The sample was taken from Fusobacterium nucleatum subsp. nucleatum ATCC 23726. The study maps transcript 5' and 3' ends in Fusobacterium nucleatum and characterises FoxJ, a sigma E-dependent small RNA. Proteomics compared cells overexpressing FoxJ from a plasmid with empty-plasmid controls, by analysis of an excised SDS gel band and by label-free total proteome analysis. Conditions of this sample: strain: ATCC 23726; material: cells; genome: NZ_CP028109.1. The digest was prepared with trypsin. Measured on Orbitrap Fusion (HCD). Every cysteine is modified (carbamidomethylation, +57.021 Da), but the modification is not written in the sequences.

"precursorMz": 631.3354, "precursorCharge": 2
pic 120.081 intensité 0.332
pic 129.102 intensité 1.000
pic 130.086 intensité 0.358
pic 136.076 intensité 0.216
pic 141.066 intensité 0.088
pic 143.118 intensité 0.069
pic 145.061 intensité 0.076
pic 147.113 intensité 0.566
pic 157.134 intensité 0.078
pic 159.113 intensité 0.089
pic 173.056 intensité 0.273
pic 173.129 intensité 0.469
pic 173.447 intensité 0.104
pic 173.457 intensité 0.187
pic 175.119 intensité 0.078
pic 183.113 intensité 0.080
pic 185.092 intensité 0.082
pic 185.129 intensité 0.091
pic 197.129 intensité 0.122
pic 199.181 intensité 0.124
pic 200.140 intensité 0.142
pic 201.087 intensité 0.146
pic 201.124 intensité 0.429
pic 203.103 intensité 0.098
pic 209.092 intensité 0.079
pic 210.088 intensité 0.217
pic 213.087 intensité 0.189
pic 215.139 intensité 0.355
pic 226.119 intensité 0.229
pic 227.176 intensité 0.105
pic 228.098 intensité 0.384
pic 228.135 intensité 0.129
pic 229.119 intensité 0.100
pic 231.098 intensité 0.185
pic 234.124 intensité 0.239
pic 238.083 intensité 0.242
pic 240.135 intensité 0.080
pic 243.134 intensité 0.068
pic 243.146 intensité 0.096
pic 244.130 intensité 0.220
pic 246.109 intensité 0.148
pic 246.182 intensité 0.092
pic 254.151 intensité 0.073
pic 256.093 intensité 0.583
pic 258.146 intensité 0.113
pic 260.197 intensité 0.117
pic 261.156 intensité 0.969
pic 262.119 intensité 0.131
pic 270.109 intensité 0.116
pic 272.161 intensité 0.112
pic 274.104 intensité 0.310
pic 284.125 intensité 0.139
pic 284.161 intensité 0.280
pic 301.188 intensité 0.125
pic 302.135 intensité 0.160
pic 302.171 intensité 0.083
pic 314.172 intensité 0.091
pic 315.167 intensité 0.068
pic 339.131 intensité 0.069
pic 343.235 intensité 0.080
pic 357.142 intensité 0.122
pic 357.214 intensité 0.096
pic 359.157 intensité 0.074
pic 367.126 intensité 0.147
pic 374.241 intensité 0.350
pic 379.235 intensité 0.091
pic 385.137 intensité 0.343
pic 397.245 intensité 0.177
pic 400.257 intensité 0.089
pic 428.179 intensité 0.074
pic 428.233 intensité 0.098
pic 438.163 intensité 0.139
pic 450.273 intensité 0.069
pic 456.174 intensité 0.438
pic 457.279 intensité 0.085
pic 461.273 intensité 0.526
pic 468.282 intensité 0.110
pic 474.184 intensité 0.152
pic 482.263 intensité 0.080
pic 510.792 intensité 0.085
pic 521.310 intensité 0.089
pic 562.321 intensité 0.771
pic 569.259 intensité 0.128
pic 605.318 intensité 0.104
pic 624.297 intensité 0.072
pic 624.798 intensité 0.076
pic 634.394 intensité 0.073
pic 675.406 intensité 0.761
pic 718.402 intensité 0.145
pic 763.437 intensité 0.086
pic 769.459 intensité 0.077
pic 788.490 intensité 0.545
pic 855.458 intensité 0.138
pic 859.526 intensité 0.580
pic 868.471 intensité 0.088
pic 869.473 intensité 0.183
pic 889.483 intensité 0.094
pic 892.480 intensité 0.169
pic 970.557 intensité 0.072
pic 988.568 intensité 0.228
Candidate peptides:
* N(deam)GTEALLTSINK, confident, 99%
Modified residues: deamidation on N1 | Elemental formula: C53H92N14O21 | Precursor mass error: +0.1 ppm | Species: Fusobacterium nucleatum | Measured neutral mass: 1260.656 Da | Stretches of unproven order: N1-G2
What each peak is: 147.11 [y1 +K], 261.16 [y2 +N], 374.24 [y3 +I], 461.27 [y4 +S], 562.32 [y5 +T], 675.41 [y6 +L], 788.49 [y7 +L], 859.53 [y8 +A], 988.57 [y9 +E], 173.06 [b2 +N(deam)G], 274.10 [b3 +T], 474.18 [b5 +EA], 129.10 [y1-H2O], 130.09 [y1-NH3], 243.15 [y2-H2O], 244.13 [y2-NH3], 357.21 [y3-NH3], 970.56 [y9-H2O], 256.09 [b3-H2O], 385.14 [b4-H2O], 456.17 [b5-H2O], 569.26 [b6-H2O], 145.06 [a2], 246.11 [a3], 157.13 [internal-AL-CO], 173.13 [internal-SI-CO], 183.11 [internal-SI-H2O], 185.13 [internal-AL], 197.13 [internal-LT-H2O], 199.18 [internal-LL-CO], 200.14 [internal-IN-CO], 201.09 [internal-EA], 201.12 [internal-SI], 203.10 [internal-TE-CO], 213.09 [internal-TE-H2O], 215.14 [internal-LT], 227.18 [internal-LL], 228.14 [internal-IN], 231.10 [internal-TE], 284.13 [internal-TEA-H2O], 284.16 [internal-LTS-H2O], 302.14 [internal-TEA], 302.17 [internal-LTS], 314.17 [internal-EAL], 315.17 [internal-SIN], 359.16 [internal-GTEA]